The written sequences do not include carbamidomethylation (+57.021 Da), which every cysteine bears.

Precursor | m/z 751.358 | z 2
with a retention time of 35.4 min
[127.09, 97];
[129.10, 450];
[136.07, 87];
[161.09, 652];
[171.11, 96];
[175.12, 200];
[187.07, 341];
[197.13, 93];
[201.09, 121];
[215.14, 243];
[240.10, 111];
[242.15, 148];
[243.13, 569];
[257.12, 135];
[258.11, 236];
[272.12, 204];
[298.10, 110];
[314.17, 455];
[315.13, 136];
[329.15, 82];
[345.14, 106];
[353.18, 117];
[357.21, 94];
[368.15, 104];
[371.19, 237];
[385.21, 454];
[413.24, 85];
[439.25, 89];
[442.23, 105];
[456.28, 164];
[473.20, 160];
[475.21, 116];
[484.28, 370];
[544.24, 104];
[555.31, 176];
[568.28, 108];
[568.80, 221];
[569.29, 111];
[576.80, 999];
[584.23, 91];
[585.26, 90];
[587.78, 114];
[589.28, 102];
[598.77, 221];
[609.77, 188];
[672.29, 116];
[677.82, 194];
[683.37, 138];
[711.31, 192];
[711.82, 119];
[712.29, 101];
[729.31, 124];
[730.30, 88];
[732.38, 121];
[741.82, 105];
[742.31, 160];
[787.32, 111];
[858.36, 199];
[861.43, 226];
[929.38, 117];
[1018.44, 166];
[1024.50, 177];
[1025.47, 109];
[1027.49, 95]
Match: LEAAVAQSEQQGEAA
Confidence: 99%
Runners-up: none
Share of listed intensity explained: 44%; Specificity: one end was not made by the enzyme; Order taken from the database: L1-E2, S8-Q10, Q11-E13
Explained peaks: y2 (161.09) | a2 (215.14) | int(GEA-18) (240.10) | int(AAV) (242.15) | b2 (243.13) | int(GEA) (258.11) | y3-18 (272.12) | b3 (314.17) | int(QGE) (315.13) | y4-18 (329.15) | int(QSE) (345.14) | a4 (357.21) | int(EAAV) (371.19) | b4 (385.21) | a5 (456.28) | int(QSEQ) (473.20) | y5 (475.21) | b5 (484.28) | b6 (555.31) | y6-18 (585.26) | b7 (683.37) | y9-18 (929.38) | y10 (1018.44)

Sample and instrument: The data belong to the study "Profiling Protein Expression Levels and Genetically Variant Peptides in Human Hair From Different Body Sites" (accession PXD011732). The sample comes from Homo sapiens. Protein digestion was performed with trypsin. The fragmentation method was HCD, and the measurements were made on Q Exactive.